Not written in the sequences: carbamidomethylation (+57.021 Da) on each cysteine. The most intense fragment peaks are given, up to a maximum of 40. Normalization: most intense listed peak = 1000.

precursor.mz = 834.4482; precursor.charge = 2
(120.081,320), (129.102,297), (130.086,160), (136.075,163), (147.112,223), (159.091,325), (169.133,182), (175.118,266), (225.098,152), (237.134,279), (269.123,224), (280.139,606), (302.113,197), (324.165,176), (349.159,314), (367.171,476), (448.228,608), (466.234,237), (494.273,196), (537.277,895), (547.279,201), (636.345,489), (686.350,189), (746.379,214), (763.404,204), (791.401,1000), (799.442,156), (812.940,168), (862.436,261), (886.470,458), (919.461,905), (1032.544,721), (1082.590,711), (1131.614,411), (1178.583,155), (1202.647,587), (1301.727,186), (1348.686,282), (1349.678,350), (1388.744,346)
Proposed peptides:
#1 [Carbamyl]-VHSVAVIGAPFSQGQK (confident)
Mass error: +1.6 ppm
Species: Homo sapiens
Measured neutral mass: 1666.882 Da
Stretches of unproven order: P10-F11, S12-Q15
Ion assignments:
mz,ion
147.112,y1
547.279,y5
791.401,y7
862.436,y8
919.461,y9
1032.544,y10
1131.614,y11
1202.647,y12
1301.727,y13
1388.744,y14
763.404,y15^2
280.139,b2
367.171,b3
537.277,b5
636.345,b6
129.102,y1-H2O
130.086,y1-NH3
349.159,b3-H2O
448.228,b4-H2O
225.098,HS internal
324.165,HSV internal
120.081,Imm-F

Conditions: The sample derives from Homo sapiens. Recorded for this sample: run type: fraction series; strain: HEK293; material: cells; dose: 1 mg peptide; fraction: 06. Acquired with HCD fragmentation.